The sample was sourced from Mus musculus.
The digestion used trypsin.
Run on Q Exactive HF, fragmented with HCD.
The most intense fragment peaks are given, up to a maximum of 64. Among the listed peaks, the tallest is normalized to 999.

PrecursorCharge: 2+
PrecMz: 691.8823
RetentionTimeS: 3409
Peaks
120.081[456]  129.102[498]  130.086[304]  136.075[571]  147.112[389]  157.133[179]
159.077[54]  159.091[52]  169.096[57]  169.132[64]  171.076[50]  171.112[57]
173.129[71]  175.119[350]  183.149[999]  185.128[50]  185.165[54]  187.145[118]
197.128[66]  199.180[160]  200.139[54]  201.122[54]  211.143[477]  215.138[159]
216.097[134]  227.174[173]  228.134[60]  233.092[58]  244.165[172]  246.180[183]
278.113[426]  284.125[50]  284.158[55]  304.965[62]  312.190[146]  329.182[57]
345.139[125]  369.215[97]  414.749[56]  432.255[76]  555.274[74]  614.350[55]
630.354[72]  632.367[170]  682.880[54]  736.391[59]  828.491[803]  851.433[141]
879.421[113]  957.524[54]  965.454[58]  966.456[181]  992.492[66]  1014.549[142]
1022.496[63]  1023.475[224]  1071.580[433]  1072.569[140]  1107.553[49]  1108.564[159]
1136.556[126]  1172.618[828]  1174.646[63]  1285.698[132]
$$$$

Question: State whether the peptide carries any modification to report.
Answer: No, there is none to report.

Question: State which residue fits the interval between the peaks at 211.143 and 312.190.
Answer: Peak-to-peak difference 101.047; matches threonine (T), residue mass 101.048.

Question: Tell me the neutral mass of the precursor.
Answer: 1381.750 Da, where the mass equals 2 times (m/z − 1.00728).

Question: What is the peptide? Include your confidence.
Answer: PLTGGEPVSLGSLR
ID confidence: 99%
Alternatives: nothing close

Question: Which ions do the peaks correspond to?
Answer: 175.119: y1 | 432.255: y4 | 632.367: y6 | 828.491: y8 | 414.749: y8^2+ | 957.524: y9 | 1014.549: y10 | 1071.580: y11 | 1172.618: y12 | 1285.698: y13 | 211.143: b2 | 312.190: b3 | 369.215: b4 | 555.274: b6 | 614.350: y6-H2O | 183.149: a2 | 682.880: prec-H2O^2+ | 159.077: int(TG) | 169.132: int(PV-CO) | 171.112: int(LG) | 173.129: int(SL-CO) | 187.145: int(LT-CO) | 197.128: int(PV) | 201.122: int(SL) | 215.138: int(LT) | 216.097: int(TGG) | 284.125: int(GEP) | 284.158: int(PVS) | 329.182: int(LTGG) | 345.139: int(TGGE)

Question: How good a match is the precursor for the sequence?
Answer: The m/z should be 691.8855 in theory, so the error is -4.7 ppm.